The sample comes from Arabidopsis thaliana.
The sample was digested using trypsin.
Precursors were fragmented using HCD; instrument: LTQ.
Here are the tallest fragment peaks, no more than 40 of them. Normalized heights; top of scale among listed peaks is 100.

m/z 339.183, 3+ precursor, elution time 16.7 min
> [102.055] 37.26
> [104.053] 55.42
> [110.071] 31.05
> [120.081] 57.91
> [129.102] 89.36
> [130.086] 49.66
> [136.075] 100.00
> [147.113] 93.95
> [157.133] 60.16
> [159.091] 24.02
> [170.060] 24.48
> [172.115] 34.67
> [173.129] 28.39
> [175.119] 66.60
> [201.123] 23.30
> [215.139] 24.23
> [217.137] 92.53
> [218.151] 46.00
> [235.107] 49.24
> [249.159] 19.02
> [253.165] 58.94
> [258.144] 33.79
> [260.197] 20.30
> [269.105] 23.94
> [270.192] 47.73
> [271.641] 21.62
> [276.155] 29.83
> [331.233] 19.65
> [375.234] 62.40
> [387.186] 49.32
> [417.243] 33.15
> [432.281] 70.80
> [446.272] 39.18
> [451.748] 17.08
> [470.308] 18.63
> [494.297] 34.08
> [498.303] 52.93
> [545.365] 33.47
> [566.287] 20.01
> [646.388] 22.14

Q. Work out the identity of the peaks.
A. 175.119 y1 +R | 375.234 y3 +SL | 446.272 y4 +A | 646.388 y6 +SL | 270.192 y2-H2O | 104.053 Imm-M | 110.071 Imm-H

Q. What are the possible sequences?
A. TMHSLASLR
Conf.: almost certain, 99%
Other candidates: nothing close

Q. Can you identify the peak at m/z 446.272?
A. The m/z 446.272 peak is y4, meaning the last 4 residues (ASLR), charge 1+.

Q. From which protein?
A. Phosphoglucan, water dikinase, chloroplastic (GWD3, Q6ZY51), residues 485 to 493; it is shared, with other genes numbering 4.

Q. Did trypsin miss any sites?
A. Zero.